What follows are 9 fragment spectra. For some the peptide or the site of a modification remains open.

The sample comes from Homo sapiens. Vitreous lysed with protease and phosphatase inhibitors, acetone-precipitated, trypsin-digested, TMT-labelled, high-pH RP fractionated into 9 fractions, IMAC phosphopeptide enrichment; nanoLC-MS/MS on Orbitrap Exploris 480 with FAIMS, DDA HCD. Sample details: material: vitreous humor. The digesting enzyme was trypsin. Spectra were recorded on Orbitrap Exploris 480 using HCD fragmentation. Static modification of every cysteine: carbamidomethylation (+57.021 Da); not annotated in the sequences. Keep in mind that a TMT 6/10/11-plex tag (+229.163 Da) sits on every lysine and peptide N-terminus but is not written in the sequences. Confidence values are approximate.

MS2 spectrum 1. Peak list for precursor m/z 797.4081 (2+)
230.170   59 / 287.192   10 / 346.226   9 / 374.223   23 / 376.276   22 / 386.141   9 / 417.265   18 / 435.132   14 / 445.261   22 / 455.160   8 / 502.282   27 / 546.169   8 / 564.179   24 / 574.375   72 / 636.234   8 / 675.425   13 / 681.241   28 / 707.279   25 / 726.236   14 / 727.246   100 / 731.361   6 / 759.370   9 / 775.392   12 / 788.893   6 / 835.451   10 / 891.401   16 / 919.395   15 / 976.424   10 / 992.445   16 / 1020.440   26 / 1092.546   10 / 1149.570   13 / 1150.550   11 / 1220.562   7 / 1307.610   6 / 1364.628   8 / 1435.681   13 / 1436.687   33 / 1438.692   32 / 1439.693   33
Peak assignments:
y1	376.276
y3	574.375
y4	675.425
y5	835.451
y7	1092.546
y8	1149.570
b1	287.192
b2	374.223
b3	445.261
b4	502.282
b6	759.370
b7	919.395
b8	1020.440
a2	346.226
a3	417.265
a7	891.401
a8	992.445
precursor-NH3++	788.893
whole tag	230.170
ID: GSAGPCCTPTK
Posterior probability: 99%
Next best: none in contention
Theoretical neutral mass: 1592.8056 Da | Observed mass: 1592.802 Da | Order taken from the database: P5-C6, P9-T10

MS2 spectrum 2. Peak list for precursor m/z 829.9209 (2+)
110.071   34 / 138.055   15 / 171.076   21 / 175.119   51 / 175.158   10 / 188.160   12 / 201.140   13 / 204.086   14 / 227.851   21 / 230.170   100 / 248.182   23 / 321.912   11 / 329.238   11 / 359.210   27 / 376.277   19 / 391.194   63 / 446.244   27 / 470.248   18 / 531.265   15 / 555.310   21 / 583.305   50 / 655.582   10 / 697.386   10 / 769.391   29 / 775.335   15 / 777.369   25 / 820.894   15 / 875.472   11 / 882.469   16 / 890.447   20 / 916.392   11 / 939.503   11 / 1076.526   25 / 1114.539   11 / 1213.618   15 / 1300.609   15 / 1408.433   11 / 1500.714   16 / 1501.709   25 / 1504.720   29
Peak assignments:
y1	175.119
y3	391.194
y7	777.369
y8	890.447
y9	1076.526
y10	1213.618
y11	1300.609
b1	359.210
b2	446.244
b3	583.305
b4	769.391
b5	882.469
b6	939.503
b6++	470.248
a3	555.310
imm(H)	110.071
whole tag	230.170
ID: ESHWIGLTDSER
Posterior probability: 99%
Next best: none in contention
Theoretical neutral mass: 1657.8263 Da | From protein: Collectin-12 (COLEC12, Q5KU26) | Organism: Homo sapiens | Observed mass: 1657.827 Da | Order taken from the database: L7-D9, S10-E11

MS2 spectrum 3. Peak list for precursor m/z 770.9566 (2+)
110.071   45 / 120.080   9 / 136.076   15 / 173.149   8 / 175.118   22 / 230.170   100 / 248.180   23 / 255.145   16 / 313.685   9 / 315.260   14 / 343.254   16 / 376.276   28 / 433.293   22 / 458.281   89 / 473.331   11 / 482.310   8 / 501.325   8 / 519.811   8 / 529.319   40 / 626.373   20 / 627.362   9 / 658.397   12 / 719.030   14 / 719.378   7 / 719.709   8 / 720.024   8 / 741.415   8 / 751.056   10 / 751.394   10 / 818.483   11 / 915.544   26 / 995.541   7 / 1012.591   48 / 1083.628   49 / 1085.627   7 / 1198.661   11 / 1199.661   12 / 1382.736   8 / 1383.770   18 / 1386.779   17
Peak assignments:
y1	175.118
y4	482.310
y8	818.483
y9	915.544
y10	1012.591
y11	1083.628
y12	1198.661
b1	343.254
b2	458.281
b3	529.319
b4	626.373
y2-NH3	255.145
a1	315.260
a3	501.325
whole tag	230.170
y12 isotope	1199.661
ID: LDAPPPPAAPLPR
Posterior probability: 99%
Next best: none in contention
Theoretical neutral mass: 1539.8976 Da | From protein: Sortilin (SORT1, Q99523) | Organism: Homo sapiens | Observed mass: 1539.899 Da | Order taken from the database: P6-A9, P10-P12

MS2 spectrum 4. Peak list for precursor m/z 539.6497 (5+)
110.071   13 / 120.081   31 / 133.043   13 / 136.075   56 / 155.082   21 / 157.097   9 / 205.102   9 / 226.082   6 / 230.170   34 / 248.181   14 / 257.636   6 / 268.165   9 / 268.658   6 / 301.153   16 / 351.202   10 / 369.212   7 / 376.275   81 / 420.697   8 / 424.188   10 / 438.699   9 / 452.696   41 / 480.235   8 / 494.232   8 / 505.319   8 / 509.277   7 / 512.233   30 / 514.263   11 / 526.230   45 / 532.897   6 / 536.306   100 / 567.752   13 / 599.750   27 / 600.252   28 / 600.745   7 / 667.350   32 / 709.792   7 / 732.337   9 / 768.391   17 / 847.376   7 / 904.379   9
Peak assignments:
y1	376.275
y2	536.306
y2++	268.658
y3	667.350
y4	768.391
b2	514.263
b2++	257.636
b3++	301.153
b4	732.337
y7-H2O++	509.277
int(PG)	155.082
int(PGL)	268.165
int(PGLT)	369.212
imm(H)	110.071
imm(F)	120.081
imm(C(cam))	133.043
imm(Y)	136.075
whole tag	230.170
ID: M[Oxidation]HSMNGFM[Oxidation]YGNQPGLTMCK
Posterior probability: 80%
Next best: M[Oxidation]HSM[Oxidation]NGFMYGNQPGLTMCK (10%)
From protein: Ceruloplasmin (CP, P00450) | Organism: Homo sapiens | Observed mass: 2693.212 Da

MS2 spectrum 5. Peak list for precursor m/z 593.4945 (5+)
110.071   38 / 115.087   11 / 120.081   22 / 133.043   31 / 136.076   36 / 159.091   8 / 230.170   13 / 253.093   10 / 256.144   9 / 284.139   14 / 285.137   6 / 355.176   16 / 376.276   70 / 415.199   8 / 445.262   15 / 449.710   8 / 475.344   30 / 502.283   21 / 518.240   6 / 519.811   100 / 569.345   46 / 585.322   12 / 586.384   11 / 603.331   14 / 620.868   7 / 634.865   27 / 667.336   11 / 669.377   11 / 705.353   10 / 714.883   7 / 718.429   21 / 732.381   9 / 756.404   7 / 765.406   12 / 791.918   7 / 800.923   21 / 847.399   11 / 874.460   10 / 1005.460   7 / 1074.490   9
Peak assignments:
y1	376.276
y2	475.344
y4	718.429
b3	445.262
b4	502.283
b5	603.331
b7	847.399
b9	1005.460
b5-H2O	585.322
int(PWA)	355.176
int(PWAY)	518.240
imm(C(cam))	133.043
imm(Y)	136.076
imm(W)	159.091
whole tag	230.170
ID: SGAGTEDSACIPWAYYSTVDQVK
Posterior probability: 90%
Next best: none in contention
Theoretical neutral mass: 2962.4424 Da | From protein: Ceruloplasmin (CP, P00450) | Organism: Homo sapiens | Observed mass: 2962.436 Da | Order taken from the database: S1-A3, E6-D7, S8-A9, C10-V19, D20-Q21

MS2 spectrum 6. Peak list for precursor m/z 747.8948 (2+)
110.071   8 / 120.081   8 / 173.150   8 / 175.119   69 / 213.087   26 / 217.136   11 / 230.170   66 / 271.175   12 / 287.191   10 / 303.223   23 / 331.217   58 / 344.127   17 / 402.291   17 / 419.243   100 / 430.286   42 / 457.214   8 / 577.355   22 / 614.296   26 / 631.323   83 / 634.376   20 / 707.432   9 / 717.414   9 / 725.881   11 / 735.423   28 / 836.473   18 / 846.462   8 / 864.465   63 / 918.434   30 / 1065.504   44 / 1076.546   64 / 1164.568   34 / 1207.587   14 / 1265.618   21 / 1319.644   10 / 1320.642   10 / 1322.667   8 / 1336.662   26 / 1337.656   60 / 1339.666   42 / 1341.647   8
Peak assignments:
y1	175.119
y3	419.243
y5	631.323
y8	918.434
y9	1065.504
y10	1164.568
b1	331.217
b2	430.286
b3	577.355
b4	634.376
b5	735.423
b6	864.465
b8	1076.546
b9	1207.587
y2-NH3	271.175
y5-NH3	614.296
b5-H2O	717.414
b6-H2O	846.462
a1	303.223
a2	402.291
a5	707.432
a6	836.473
int(PD)	213.087
int(PDM)	344.127
int(PDMI)	457.214
imm(F)	120.081
whole tag	230.170
ID: TVFGTEPDMIR
Posterior probability: 99%
Next best: none in contention
Theoretical neutral mass: 1493.7751 Da | From protein: Beta-Ala-His dipeptidase (CNDP1, Q96KN2) | Organism: Homo sapiens | Observed mass: 1493.775 Da | Order taken from the database: P7-D8

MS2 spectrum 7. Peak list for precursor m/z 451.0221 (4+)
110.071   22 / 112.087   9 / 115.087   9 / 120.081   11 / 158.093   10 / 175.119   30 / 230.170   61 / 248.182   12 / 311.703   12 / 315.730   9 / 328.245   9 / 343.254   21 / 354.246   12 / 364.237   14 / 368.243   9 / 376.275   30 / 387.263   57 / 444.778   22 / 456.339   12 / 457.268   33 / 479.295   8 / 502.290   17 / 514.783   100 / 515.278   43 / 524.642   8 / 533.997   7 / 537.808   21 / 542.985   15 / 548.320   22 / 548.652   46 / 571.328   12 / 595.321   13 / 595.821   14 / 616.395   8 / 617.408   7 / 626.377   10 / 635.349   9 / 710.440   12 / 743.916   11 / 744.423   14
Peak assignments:
y1	175.119
y4++	387.263
y5++	444.778
y6++	502.290
y7++	537.808
y8++	595.321
b1	343.254
b2	456.339
b4++	364.237
b6++	457.268
b7++	514.783
b8++	571.328
b9++	635.349
b10+++	542.985
y1-NH3	158.093
b4-NH3	710.440
imm(R-NH3)	112.087
whole tag	230.170
y8++ isotope	595.821
ID: LLRDADDLQKR
Posterior probability: 99%
Next best: none in contention
Theoretical neutral mass: 1800.0623 Da | From protein: Apolipoprotein E (APOE, P02649) | Organism: Homo sapiens | Observed mass: 1800.059 Da | Order taken from the database: none

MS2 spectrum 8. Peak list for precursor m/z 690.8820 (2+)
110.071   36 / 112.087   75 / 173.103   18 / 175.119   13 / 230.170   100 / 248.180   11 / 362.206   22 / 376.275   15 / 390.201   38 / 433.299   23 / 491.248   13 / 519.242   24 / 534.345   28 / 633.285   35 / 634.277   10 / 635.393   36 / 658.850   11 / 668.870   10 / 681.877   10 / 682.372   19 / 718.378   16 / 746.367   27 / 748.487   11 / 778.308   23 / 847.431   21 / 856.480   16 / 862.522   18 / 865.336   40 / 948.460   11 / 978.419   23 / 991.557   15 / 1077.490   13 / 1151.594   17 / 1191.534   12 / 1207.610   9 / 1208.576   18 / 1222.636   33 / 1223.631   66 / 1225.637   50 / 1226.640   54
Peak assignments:
y1	376.275
y2	433.299
y3	534.345
y4	635.393
y5	748.487
y6	862.522
y7	991.557
b1	390.201
b2	519.242
b3	633.285
b4	746.367
b5	847.431
b6	948.460
a1	362.206
a2	491.248
a4	718.378
precursor-H2O++	681.877
precursor-NH3++	682.372
whole tag	230.170
ID: CENLTTGK
Posterior probability: 99%
Next best: none in contention
Theoretical neutral mass: 1379.7484 Da | From protein: Attractin (ATRN, O75882) | Organism: Homo sapiens | Observed mass: 1379.749 Da | Order taken from the database: none

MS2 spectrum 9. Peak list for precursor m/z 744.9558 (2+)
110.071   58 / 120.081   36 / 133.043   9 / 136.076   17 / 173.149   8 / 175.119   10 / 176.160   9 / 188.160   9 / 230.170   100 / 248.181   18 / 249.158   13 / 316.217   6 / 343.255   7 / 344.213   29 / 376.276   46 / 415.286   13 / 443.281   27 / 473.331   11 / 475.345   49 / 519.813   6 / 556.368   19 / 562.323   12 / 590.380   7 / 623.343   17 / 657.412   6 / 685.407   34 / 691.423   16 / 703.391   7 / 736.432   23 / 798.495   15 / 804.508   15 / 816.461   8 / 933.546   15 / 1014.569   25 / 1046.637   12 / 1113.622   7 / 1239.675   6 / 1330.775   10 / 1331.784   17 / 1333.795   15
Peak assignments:
y1	376.276
y2	475.345
y3	590.380
y4	691.423
y5	804.508
y6	933.546
y7	1046.637
b1	344.213
b2	443.281
b3	556.368
b4	685.407
b5	798.495
b7	1014.569
b8	1113.622
a1	316.217
a2	415.286
a4	657.412
precursor-NH3++	736.432
whole tag	230.170
ID: NVLELTDVK
Posterior probability: 99%
Next best: none in contention
Theoretical neutral mass: 1487.8965 Da | From protein: Receptor-type tyrosine-protein phosphatase S (PTPRS, Q13332) | Organism: Homo sapiens | Observed mass: 1487.897 Da | Order taken from the database: none